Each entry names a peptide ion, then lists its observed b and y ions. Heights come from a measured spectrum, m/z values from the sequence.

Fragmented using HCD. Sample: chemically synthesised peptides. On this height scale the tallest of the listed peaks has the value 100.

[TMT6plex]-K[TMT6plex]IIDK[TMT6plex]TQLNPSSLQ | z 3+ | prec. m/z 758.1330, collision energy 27
<peaks>
147.0764		38.0 <y1>
260.1605		23.0 <y2>
347.1925		3.0 <y3>
350.7597		2.0 <b2++>
407.3018		3.0 <b3++>
464.8152		13.0 <b4++>
531.2773		38.0 <y5>
587.4281		2.0 <b1>
645.3203		5.0 <y6>
693.9680		4.0 <b6++>
814.5393		26.0 <b8++>
871.5608		100.0 <b9++>
920.0872		2.0 <b10++>
928.6232		3.0 <b4>
963.6032		22.0 <b11++>
1007.1192		34.0 <b12++>
1063.6613		33.0 <b13++>
1344.7684		2.0 <y10>
</peaks>

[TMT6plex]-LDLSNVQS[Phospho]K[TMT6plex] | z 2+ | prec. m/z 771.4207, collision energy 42
<peaks>
343.2543		25.0 <b1>
376.2757		26.0 <y1>
458.2812		100.0 <b2>
571.3653		21.0 <b3>
658.3973		18.0 <b4>
772.4402		38.0 <b5>
871.5087		14.0 <b6>
999.5672		6.0 <b7>
</peaks>

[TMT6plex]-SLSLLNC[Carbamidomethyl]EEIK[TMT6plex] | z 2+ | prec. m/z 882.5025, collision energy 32
<peaks>
317.2022		43.0 <b1>
376.2757		100.0 <y1>
430.2863		39.0 <b2>
489.3598		45.0 <y2>
517.3184		61.0 <b3>
618.4024		26.0 <y3>
630.4024		64.0 <b4>
743.4865		54.0 <b5>
747.4450		17.0 <y4>
857.5294		25.0 <b6>
907.4756		29.0 <y5>
1017.5601		9.0 <b7>
1021.5186		56.0 <y6>
1134.6027		37.0 <y7>
1146.6027		17.0 <b8>
1247.6866		22.0 <y8>
1275.6453		39.0 <b9>
1334.7188		28.0 <y9>
1388.7292		18.0 <b10>
1447.8027		11.0 <y10>
</peaks>

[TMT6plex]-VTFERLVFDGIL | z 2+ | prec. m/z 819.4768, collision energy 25
<peaks>
329.2386		7.0 <b1>
430.2863		1.0 <b2>
488.2949		2.0 <b6++>
537.8291		2.0 <b7++>
564.3028		2.0 <y5>
611.3633		2.0 <b8++>
668.8768		100.0 <b9++>
697.3875		9.0 <b10++>
706.3973		4.0 <b4>
753.9295		52.0 <b11++>
932.5564		3.0 <y8>
1074.6509		2.0 <b7>
1309.7151		5.0 <y11>
</peaks>

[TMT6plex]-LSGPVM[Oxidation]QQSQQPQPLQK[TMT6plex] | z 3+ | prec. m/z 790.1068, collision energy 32
<peaks>
343.2543		8.7 <b1>
357.7392		18.5 <y4++>
376.2757		22.8 <y1>
430.2863		4.3 <b2>
470.2949		20.7 <y6++>
487.3078		13.0 <b3>
504.3343		22.8 <y2>
534.3242		2.2 <y7++>
584.3605		2.2 <b4>
617.4184		4.3 <y3>
683.4290		50.0 <b5>
714.4711		100.0 <y4>
830.4644		28.3 <b6>
842.5297		4.3 <y5>
939.5825		87.0 <y6>
958.5229		15.2 <b7>
1067.6411		3.3 <y7>
1086.5815		9.8 <b8>
1173.6135		5.4 <b9>
1282.7317		4.3 <y9>
1301.6721		3.3 <b10>
1429.7307		7.6 <b11>
</peaks>

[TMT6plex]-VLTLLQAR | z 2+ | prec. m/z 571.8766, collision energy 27
<peaks>
175.1190		69.0 <y1>
246.1561		9.0 <y2>
329.2386		100.0 <b1>
374.2146		7.0 <y3>
442.3227		34.0 <b2>
487.2987		10.0 <y4>
543.3704		31.0 <b3>
600.3828		12.0 <y5>
656.4544		45.0 <b4>
701.4304		33.0 <y6>
769.5385		34.0 <b5>
814.5145		63.0 <y7>
897.5970		29.0 <b6>
968.6342		23.0 <b7>
</peaks>

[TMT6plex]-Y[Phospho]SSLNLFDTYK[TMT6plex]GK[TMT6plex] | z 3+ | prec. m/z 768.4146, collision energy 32
<peaks>
376.2757		8.0 <y1>
395.7812		9.0 <y3++>
433.2972		20.0 <y2>
473.1999		8.0 <b1>
477.3128		8.0 <y4++>
527.8367		100.0 <y5++>
560.2319		3.0 <b2>
585.3502		12.0 <y6++>
647.2639		4.0 <b3>
658.8843		12.0 <y7++>
715.4264		8.0 <y8++>
760.3480		9.0 <b4>
772.4479		9.0 <y9++>
790.5551		6.0 <y3>
828.9899		3.0 <y10++>
872.5059		4.0 <y11++>
874.3909		12.0 <b5>
916.0219		9.0 <y12++>
935.9733		9.0 <b11++>
953.6184		3.0 <y4>
987.4750		7.0 <b6>
1054.6661		3.0 <y5>
1134.5433		3.0 <b7>
1169.6930		4.0 <y6>
1249.5703		22.0 <b8>
</peaks>

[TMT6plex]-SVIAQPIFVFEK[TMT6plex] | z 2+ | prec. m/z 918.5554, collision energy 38
<peaks>
317.2022		61.0 <b1>
376.2757		56.0 <y1>
416.2707		100.0 <b2>
505.3183		29.0 <y2>
529.3547		87.0 <b3>
600.3918		87.0 <b4>
652.3867		47.0 <y3>
728.4504		87.0 <b5>
751.4551		21.0 <y4>
825.5032		3.0 <b6>
898.5236		26.0 <y5>
938.5872		10.0 <b7>
1011.6076		5.0 <y6>
1085.6556		8.0 <b8>
1108.6604		55.0 <y7>
1184.7241		4.0 <b9>
1236.7190		7.0 <y8>
1307.7561		10.0 <y9>
1331.7925		1.0 <b10>
1420.8402		5.0 <y10>
1460.8351		2.0 <b11>
1519.9086		1.0 <y11>
</peaks>

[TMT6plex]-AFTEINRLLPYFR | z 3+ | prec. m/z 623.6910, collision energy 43
<peaks>
175.1190		100.0 <y1>
291.6554		9.0 <y4++>
301.2073		29.0 <b1>
322.1874		14.0 <y2>
448.2757		26.0 <b2>
482.7900		3.0 <y7++>
485.2507		9.0 <y3>
531.3007		63.0 <b7++>
539.8115		4.0 <y8++>
549.3234		27.0 <b3>
582.3035		84.0 <y4>
587.8427		35.0 <b8++>
596.3535		25.0 <y9++>
644.3848		41.0 <b9++>
660.8748		3.0 <y10++>
678.3660		72.0 <b4>
692.9111		11.0 <b10++>
695.3875		28.0 <y5>
711.3986		5.0 <y11++>
774.4428		12.0 <b11++>
784.9328		8.0 <y12++>
791.4501		18.0 <b5>
808.4716		29.0 <y6>
847.9770		6.0 <b12++>
905.4930		7.0 <b6>
1061.5941		13.0 <b7>
1174.6782		4.0 <b8>
1287.7622		1.0 <b9>
</peaks>

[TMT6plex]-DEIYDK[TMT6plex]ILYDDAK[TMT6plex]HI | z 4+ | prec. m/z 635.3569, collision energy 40
<peaks>
132.1019		5.0 <y1>
269.1608		59.0 <y2>
313.7130		5.0 <y3++>
345.1971		14.0 <b1>
349.2315		18.0 <y4++>
406.7450		16.0 <y5++>
474.2397		32.0 <b2>
558.6712		4.0 <y10+++>
587.3238		40.0 <b3>
611.8396		100.0 <b6++>
626.4187		9.0 <y3>
668.3817		68.0 <b7++>
697.4558		10.0 <y4>
724.9237		27.0 <b8++>
750.3871		10.0 <b4>
757.4223		52.0 <b13+++>
812.4828		5.0 <y5>
863.9688		28.0 <b10++>
865.4141		35.0 <b5>
921.4823		25.0 <b11++>
927.5097		14.0 <y6>
957.0009		7.0 <b12++>
1090.5730		11.0 <y7>
1203.6571		6.0 <y8>
</peaks>

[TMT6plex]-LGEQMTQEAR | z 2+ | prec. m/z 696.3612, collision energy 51
<peaks>
175.1190		100.0 <y1>
246.1561		68.0 <y2>
343.2543		41.0 <b1>
375.1987		6.0 <y3>
400.2757		39.0 <b2>
503.2572		5.0 <y4>
529.3184		90.0 <b3>
604.3049		5.0 <y5>
657.3769		64.0 <b4>
735.3454		3.0 <y6>
788.4174		9.0 <b5>
863.4040		3.0 <y7>
889.4651		2.0 <b6>
1049.4680		2.0 <y9>
</peaks>

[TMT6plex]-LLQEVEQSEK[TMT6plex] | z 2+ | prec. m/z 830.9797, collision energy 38
<peaks>
343.2543		100.0 <b1>
376.2757		56.0 <y1>
456.3383		55.0 <b2>
505.3183		16.0 <y2>
584.3969		36.0 <b3>
592.3503		31.0 <y3>
713.4395		53.0 <b4>
720.4089		23.0 <y4>
812.5079		22.0 <b5>
849.4515		27.0 <y5>
941.5505		20.0 <b6>
948.5200		20.0 <y6>
1069.6091		11.0 <b7>
1077.5625		14.0 <y7>
1156.6411		5.0 <b8>
1205.6211		12.0 <y8>
1285.6837		4.0 <b9>
1318.7052		15.0 <y9>
</peaks>

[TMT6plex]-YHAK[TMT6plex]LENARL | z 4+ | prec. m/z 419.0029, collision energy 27
<peaks>
132.1019		2.0 <y1>
265.6499		83.0 <b2++>
288.2030		1.0 <y2>
301.1684		28.0 <b3++>
301.6665		11.0 <y5++>
320.2007		100.0 <b4+++>
357.8954		34.0 <b5+++>
358.2274		19.0 <y7+++>
359.2401		9.0 <y3>
381.9064		3.0 <y8+++>
393.2336		28.0 <b1>
400.9095		36.0 <b6+++>
427.5927		4.0 <y9+++>
438.9239		7.0 <b7+++>
462.6029		3.0 <b8+++>
473.2831		47.0 <y4>
479.7974		37.0 <b4++>
530.2924		43.0 <b2>
536.3394		6.0 <b5++>
536.8375		73.0 <y7++>
572.3560		66.0 <y8++>
600.8607		3.0 <b6++>
602.3256		45.0 <y5>
715.4097		30.0 <y6>
</peaks>